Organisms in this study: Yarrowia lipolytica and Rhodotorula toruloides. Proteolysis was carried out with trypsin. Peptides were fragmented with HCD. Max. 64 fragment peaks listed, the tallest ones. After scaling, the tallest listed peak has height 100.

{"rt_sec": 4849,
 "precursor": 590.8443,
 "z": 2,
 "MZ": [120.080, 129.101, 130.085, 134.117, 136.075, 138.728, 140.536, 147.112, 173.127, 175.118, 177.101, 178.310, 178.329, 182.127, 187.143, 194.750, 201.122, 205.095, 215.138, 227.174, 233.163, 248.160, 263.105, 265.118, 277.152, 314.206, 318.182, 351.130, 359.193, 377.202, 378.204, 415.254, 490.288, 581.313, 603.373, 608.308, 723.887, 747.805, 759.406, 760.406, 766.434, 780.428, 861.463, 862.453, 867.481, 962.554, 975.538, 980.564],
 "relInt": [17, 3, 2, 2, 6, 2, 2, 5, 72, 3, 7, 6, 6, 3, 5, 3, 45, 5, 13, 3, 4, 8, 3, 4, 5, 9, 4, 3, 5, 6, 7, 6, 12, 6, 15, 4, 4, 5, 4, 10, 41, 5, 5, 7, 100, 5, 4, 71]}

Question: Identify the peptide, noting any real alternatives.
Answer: SLITYLIETK 99%

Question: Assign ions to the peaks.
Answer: 129.101 [y1-H2O], 130.085 [y1-NH3], 136.075 [imm Y], 147.112 [y1], 173.127 [a2], 187.143 [IT-CO internal], 201.122 [b2], 215.138 [IT internal], 227.174 [LI internal], 248.160 [y2], 265.118 [TY internal], 277.152 [YL internal], 314.206 [b3], 359.193 [y3-H2O], 377.202 [y3], 378.204 [ITY internal], 415.254 [b4], 490.288 [y4], 603.373 [y5], 766.434 [y6], 867.481 [y7], 962.554 [y8-H2O], 980.564 [y8]

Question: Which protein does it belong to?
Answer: RHTO0S27e00276g1_1 (RHTO0S_27e00276g, A0A061BHJ7, Rhodotorula toruloides), residues 558 to 567 (other genes whose proteins hold it: 2).

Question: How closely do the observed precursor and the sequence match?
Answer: Expected m/z 590.8448; deviation -0.9 ppm.